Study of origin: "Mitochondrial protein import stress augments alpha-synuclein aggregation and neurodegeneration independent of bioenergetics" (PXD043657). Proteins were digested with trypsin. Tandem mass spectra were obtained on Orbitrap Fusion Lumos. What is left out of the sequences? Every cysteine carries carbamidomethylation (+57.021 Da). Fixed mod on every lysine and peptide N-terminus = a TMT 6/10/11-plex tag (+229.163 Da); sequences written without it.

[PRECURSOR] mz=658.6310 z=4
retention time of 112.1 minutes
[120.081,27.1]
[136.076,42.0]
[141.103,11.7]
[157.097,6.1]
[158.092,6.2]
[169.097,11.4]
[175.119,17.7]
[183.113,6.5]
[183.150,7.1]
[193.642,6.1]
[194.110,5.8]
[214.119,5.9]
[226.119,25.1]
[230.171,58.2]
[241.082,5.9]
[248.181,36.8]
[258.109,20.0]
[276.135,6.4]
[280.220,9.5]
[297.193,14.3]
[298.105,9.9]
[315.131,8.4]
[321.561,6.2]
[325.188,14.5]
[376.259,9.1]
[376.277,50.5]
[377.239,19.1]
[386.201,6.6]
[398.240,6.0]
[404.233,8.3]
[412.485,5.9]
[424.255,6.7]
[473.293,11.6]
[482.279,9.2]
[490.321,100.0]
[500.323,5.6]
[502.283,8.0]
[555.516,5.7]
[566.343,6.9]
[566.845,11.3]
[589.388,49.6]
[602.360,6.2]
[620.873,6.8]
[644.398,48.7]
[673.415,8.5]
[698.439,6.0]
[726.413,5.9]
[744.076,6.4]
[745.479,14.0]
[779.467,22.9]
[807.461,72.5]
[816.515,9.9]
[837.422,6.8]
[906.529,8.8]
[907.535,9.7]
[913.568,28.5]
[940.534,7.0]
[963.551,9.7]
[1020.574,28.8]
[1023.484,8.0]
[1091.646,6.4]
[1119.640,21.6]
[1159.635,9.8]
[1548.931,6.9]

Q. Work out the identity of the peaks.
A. imm(F) at 120.08, imm(Y) at 136.08, PA-CO internal at 141.10, VG internal at 157.10, PA internal at 169.10, VN internal at 214.12, PAG internal at 226.12, tag ion at 230.17, QE internal at 258.11, QEG internal at 315.13, PAGV internal at 325.19, y(1) at 376.28, b(1) at 377.24, PAGVV internal at 424.26, y(2)-NH3 at 473.29, b(2) at 490.32, y(3) at 589.39, b(4) at 644.40, y(5) at 745.48, a(5) at 779.47, b(5) at 807.46, y(6) at 816.52, b(6) at 906.53, b(6) iso1 at 907.54, y(7) at 913.57, b(7) at 963.55, b(8) at 1020.57, a(9) at 1091.65, b(9) at 1119.64

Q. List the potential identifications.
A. FLPGYVGGVQEGAITPAGVVNK
Conf.: very high, 99%
Alternatives: none

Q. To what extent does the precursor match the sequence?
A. Error in ppm: +4.2 (calculated m/z 658.6282).

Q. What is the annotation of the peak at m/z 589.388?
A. The peak at m/z 589.388 is assigned to y(3), which represents the last 3 residues (VNK), charge 1+.